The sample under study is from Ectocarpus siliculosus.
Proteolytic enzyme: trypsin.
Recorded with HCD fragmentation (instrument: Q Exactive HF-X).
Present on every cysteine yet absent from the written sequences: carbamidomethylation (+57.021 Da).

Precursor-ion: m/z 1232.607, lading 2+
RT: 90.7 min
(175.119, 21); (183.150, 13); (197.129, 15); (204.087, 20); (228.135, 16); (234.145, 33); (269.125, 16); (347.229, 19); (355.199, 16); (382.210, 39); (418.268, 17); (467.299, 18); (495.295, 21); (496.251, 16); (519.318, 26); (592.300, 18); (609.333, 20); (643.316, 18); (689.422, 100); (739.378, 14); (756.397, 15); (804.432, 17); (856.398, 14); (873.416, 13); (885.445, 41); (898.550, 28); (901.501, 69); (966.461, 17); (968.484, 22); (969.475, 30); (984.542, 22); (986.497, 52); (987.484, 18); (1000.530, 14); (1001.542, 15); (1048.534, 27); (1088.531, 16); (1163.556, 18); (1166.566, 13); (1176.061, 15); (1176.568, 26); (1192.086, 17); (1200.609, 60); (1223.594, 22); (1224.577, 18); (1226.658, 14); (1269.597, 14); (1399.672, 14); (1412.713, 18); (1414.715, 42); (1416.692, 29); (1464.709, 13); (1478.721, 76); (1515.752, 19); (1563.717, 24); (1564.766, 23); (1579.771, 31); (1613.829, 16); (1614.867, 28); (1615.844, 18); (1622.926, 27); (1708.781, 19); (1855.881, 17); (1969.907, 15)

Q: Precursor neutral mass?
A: 2463.199 Da, calculated as (m/z − 1.00728) × 2.

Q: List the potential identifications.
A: LPGNLNFETPFADM(+15.99)PN(+0.98)GLTAISK (confident, 98%)

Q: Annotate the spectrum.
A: y7 = 689.42, y14 = 1478.72, y9 = 901.50, prec-CH4SO 2+ = 1200.61, b9 = 986.50, y14-CH4SO = 1414.72, b8 = 885.45, b4 = 382.21, y2 = 234.15, y15 = 1579.77, b9-NH3 = 969.48, b13 = 1416.69, y10 = 1048.53, y5 = 519.32, y22 2+ iso1 = 1176.57, b14 = 1563.72, y10-CH4SO = 984.54, b9-H2O = 968.48, prec-H2O 2+ = 1223.59, b5 = 495.30, b6 = 609.33, y16 = 1708.78, y3 = 347.23, a5 = 467.30, y11 = 1163.56, PGNLNF internal = 643.32, b6-NH3 = 592.30, y17 = 1855.88, y4 = 418.27, y8 = 804.43, PGN internal = 269.13, NL internal = 228.14, PGNLN internal = 496.25, y18 = 1969.91, y22 2+ = 1176.06, b7 = 756.40, b7-NH3 = 739.38, b13-NH3 = 1399.67, a2 = 183.15

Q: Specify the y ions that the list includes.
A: y2, y3, y4, y5, y7, y8, y9, y10, y11, y14, y15, y16, y17, y18 and y22.

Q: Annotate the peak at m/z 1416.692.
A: It is b13 at m/z 1416.692: the first 13 residues (LPGNLNFETPFAD), charge 1+.